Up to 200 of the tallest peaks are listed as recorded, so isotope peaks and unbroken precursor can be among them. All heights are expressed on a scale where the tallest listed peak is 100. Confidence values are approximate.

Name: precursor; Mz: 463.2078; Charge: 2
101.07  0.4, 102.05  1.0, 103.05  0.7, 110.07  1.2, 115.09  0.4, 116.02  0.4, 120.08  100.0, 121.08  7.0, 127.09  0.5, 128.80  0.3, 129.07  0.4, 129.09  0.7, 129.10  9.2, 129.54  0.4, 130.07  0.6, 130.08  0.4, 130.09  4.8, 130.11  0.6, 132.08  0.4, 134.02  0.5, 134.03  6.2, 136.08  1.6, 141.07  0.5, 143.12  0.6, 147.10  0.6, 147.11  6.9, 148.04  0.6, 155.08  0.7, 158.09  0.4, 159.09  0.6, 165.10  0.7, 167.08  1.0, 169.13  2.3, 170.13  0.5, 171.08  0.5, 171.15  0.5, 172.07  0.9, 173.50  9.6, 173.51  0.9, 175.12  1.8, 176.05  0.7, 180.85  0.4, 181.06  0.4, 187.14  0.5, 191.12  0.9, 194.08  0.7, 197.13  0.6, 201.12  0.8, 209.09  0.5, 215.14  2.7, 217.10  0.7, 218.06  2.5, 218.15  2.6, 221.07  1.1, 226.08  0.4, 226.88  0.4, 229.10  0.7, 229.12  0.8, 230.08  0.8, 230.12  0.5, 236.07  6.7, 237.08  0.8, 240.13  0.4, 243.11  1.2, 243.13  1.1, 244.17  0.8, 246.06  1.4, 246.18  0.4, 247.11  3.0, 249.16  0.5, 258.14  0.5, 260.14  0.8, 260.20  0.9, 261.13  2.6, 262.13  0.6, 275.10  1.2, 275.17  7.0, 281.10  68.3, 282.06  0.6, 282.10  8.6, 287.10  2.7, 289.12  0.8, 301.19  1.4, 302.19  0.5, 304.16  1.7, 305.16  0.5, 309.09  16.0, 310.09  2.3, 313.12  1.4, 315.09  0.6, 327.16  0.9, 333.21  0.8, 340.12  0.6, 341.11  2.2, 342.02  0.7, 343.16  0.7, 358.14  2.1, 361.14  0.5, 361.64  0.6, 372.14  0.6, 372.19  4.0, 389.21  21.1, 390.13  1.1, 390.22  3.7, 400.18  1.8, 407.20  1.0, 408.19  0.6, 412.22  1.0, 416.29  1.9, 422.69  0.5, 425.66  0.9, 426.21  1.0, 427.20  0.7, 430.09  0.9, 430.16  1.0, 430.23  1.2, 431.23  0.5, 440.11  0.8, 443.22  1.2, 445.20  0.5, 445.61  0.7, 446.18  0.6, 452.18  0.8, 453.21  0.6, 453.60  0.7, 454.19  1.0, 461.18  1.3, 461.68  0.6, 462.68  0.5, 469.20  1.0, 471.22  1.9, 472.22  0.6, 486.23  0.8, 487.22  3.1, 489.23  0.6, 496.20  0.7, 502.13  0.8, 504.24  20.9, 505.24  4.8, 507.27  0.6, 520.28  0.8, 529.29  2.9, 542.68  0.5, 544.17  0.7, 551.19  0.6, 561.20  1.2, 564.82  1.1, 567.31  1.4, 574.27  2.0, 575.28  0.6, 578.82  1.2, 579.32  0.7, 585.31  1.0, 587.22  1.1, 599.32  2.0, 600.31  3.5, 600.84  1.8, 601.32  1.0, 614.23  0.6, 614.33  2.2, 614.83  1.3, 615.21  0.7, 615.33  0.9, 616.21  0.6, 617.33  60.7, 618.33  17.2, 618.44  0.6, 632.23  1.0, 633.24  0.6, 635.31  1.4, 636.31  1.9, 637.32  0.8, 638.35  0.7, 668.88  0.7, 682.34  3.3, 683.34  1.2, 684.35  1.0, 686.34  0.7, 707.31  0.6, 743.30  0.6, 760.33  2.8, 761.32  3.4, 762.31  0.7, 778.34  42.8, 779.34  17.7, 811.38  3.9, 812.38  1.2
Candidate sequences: {"FC(cm)LDNGAK": 0.99}
PTMs: carboxymethylation on C2; Matched intensity: 74%; Neutral mass: 924.401 Da
Annotated peaks:
147.11  y1
218.15  y2
275.17  y3
389.21  y4
504.24  y5
617.33  y6
778.34  y7
309.09  b2
129.10  y1-H2O
130.09  y1-NH3
201.12  y2-NH3
258.14  y3-NH3
372.19  y4-NH3
486.23  y5-H2O
487.22  y5-NH3
599.32  y6-H2O
760.33  y7-H2O
761.32  y7-NH3
281.10  a2
101.07  int(GA-CO)
129.07  int(GA)
172.07  int(NG)
229.12  int(LD)
243.11  int(NGA)
247.11  int(C(cm)L-CO)
275.10  int(C(cm)L)
287.10  int(DNG)
343.16  int(LDN)
358.14  int(DNGA)
390.13  int(C(cm)LD)
400.18  int(LDNG)
120.08  immonium F
121.08  immonium F 13C
282.10  a2 13C
310.09  b2 13C
390.22  y4 13C
505.24  y5 13C
618.33  y6 13C
779.34  y7 13C

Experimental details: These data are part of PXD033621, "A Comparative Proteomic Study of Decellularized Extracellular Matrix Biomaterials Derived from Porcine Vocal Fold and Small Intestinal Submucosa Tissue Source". Taxon: Sus scrofa. Experimental condition: material: vocal fold; treatment: native (not decellularized). Proteolysis was carried out with trypsin. The mass spectrometer was Orbitrap Fusion.